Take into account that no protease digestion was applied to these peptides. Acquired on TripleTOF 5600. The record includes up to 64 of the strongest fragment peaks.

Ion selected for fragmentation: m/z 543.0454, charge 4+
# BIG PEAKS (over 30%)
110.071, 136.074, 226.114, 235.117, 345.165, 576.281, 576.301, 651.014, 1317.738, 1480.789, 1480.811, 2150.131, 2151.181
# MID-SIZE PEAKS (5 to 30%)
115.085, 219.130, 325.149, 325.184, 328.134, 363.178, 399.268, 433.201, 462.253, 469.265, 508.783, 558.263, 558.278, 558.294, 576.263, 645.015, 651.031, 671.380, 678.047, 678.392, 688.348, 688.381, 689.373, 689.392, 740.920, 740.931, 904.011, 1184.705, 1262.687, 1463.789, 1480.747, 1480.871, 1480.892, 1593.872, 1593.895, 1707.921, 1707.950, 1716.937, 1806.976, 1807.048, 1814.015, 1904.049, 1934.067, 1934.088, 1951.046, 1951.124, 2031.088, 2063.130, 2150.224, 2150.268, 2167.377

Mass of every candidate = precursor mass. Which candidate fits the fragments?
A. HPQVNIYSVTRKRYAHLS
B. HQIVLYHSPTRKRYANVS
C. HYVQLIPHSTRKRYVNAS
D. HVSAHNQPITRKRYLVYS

A

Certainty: 99%
Assignments:
219.130  y2
1317.738  y11
1480.811  y12
740.920  y12++
1593.895  y13
1707.921  y14
1806.976  y15
904.011  y15++
678.047  y17+++
508.783  y17++++
235.117  b2
363.178  b3
462.253  b4
576.281  b5
689.373  b6
1814.015  b15
1951.046  b16
651.014  b16+++
1463.789  y12-NH3
345.165  b3-H2O
558.278  b5-H2O
671.380  b6-H2O
1934.067  b16-NH3
325.184  internal PQV
110.071  imm. H
136.074  imm. Y
678.392  y17+++ M+1